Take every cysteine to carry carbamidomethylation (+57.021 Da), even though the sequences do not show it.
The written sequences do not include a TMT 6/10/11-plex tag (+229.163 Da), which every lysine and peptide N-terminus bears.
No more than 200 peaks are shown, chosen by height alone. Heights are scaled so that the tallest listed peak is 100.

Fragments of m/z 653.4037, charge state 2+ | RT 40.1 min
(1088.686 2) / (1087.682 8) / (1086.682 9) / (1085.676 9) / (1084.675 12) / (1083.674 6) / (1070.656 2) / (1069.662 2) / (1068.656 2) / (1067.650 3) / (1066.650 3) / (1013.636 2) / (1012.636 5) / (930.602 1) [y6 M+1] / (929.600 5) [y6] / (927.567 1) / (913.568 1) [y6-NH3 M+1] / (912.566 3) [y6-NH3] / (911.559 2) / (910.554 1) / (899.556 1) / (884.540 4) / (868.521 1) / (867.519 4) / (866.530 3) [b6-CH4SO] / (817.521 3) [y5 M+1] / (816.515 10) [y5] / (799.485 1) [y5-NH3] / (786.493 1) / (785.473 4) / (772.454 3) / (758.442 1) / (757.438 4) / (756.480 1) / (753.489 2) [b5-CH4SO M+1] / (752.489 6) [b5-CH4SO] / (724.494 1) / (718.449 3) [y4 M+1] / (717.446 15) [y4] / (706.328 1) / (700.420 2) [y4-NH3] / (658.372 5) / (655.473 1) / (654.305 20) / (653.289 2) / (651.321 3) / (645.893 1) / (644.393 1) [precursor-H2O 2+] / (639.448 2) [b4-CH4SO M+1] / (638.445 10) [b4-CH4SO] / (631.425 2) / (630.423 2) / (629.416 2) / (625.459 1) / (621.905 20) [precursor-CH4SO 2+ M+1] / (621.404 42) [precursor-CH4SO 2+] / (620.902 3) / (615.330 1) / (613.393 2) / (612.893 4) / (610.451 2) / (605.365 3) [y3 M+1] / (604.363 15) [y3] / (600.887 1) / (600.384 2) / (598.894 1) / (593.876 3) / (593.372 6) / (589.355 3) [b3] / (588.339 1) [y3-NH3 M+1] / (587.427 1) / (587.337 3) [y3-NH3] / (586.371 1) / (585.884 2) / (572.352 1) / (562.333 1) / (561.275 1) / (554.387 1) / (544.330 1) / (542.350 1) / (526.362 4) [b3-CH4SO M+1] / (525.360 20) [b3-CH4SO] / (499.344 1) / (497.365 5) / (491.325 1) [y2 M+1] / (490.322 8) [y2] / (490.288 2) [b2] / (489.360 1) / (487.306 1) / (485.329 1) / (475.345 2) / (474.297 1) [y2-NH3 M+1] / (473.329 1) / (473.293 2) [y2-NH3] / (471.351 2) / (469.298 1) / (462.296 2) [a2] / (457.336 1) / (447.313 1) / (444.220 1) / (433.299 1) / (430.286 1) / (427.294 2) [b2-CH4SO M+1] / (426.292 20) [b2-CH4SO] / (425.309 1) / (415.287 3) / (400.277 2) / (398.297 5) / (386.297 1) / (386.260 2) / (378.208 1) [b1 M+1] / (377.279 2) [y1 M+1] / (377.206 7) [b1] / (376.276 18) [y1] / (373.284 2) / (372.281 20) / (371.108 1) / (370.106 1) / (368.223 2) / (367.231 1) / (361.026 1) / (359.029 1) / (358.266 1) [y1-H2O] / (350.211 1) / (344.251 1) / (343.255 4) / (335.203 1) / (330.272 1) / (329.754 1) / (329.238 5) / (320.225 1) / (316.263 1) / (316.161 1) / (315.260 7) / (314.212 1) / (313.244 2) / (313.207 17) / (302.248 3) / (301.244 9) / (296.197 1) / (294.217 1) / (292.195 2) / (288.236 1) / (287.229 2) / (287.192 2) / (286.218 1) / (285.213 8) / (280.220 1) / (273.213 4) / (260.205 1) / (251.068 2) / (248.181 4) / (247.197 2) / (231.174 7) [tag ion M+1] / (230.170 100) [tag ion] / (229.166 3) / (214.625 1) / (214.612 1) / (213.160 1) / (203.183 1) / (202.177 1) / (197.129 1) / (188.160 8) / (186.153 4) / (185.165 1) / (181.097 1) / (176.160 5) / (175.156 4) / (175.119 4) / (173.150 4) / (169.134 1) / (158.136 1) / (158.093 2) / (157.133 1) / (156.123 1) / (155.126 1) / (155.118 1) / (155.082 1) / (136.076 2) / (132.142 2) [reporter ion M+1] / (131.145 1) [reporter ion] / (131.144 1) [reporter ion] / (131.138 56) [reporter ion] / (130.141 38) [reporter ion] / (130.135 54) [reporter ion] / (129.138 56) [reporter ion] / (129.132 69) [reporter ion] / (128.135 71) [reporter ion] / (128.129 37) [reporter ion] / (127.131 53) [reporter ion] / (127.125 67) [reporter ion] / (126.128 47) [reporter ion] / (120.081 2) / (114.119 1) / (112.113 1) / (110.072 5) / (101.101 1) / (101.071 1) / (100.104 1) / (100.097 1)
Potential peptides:
1. M(+15.99)IVLNNK, probability 99%
PTMs: oxidation on M1
Calculated mass: 1304.7892 Da
Precursor error: +2.8 ppm
Bonds covered: 6 of 6
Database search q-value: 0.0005
Source protein: SH3 and cysteine-rich domain-containing protein 3 (Stac3, Q8BZ71)
Residues: 108-114
Organism: Mus musculus
Neutral mass: 1304.793 Da
Stretches of unproven order: none

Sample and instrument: organism=Mus musculus. Proteomics of mouse muscle with chronic mTORC1 stimulation through muscle-specific Tsc1 deletion, with or without PKB/Akt stimulation, compared with controls. The study tests how mTORC1 drives ubiquitin-proteasome system stimulation and muscle atrophy. Experimental condition: material: skeletal muscle. Digestion of the proteins employed trypsin. Source instrument: Q Exactive HF.